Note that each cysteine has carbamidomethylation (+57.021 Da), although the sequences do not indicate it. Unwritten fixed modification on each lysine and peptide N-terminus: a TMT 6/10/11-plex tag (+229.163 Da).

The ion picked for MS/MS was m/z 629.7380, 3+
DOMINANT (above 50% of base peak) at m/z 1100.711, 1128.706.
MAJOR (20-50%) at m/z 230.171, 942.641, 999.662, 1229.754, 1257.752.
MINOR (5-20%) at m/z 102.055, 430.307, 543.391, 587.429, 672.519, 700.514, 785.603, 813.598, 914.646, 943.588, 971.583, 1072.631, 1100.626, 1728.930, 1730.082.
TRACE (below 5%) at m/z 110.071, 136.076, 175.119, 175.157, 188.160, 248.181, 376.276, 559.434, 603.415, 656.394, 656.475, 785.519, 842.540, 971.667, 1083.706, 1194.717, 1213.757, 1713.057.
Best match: IKVLEQDKAR - 90%
Mods: only the fixed ones
Elemental formula: C76[13C]12H154N19[15N]3O22
Mass error: +0.0 ppm
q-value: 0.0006
Neutral mass: 1886.192 Da
Order not fixed by the main ion series: I1-K2, V3-D7, K8-A9
Peak assignments: 175.119: y1, 603.415: y3, 700.514: b2, 1713.057: b9, 672.519: a2, 102.055: Imm-E, 230.171: cleaved tag

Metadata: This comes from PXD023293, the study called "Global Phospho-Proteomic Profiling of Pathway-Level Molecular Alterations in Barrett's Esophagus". Taxonomy: Homo sapiens. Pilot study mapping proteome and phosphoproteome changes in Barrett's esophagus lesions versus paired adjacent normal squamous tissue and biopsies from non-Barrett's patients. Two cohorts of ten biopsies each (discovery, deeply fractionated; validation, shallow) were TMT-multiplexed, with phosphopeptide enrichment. Conditions of this sample: material: esophageal biopsy; multiplexed: Barrett's esophagus, paired adjacent normal and non-Barrett's control biopsies. Digestion: trypsin. The mass spectrometer was Q Exactive HF-X. The software merged each recognised isotope cluster into one peak at charge 1.